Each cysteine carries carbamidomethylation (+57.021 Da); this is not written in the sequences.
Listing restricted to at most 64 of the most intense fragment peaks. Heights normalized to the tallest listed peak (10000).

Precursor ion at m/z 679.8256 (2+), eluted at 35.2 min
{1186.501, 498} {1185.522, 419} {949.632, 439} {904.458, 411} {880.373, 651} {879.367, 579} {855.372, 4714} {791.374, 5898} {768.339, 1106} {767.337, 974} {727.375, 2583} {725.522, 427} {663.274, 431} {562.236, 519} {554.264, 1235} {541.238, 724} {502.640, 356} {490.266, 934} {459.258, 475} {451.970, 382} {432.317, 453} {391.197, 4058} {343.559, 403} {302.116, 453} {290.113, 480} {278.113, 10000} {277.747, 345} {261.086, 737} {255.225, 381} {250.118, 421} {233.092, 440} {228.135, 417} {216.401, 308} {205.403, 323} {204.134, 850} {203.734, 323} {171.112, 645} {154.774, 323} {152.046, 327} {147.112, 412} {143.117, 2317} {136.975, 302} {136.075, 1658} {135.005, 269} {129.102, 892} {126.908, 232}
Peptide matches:
* YNLIPGM(+15.99)PYM(+15.99)K | firm, 99%
PTMs: oxidation on M7 and oxidation on M10
Molecular formula: C62H95N13O17S2
Theoretical neutral mass: 1357.6410 Da
Error: -3.2 ppm
Intensity explained: 64%
Cleavages seen: 5 of 10
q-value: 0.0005
Protein's organism: Flavobacterium johnsoniae
Stretches of unproven order: Y1-N2, P5-M7, P8-M10
Fragment matches:
  147.11 y1+
  554.26 y4+
  855.37 y7+
  278.11 b2+
  391.20 b3+
  129.10 y1-H2O+
  490.27 y4-CH4SO+
  791.37 y7-CH4SO+
  904.46 y8-CH4SO+
  261.09 b2-NH3+
  250.12 a2+
  228.14 NL internal
  302.12 PGM(+15.99) internal
  562.24 PGM(+15.99)PY internal
  136.08 immonium Y

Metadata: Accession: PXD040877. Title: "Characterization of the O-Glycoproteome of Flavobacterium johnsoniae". Biological source: Flavobacterium johnsoniae UW101. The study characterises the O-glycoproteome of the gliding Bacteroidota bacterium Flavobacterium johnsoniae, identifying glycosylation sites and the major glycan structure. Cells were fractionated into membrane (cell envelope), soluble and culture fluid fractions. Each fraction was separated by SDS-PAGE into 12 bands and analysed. Sample details: strain: UW101; extract: SDS-PAGE gel bands, trypsin digest. Enzyme: trypsin. Mass spectrometer: Orbitrap Fusion Lumos.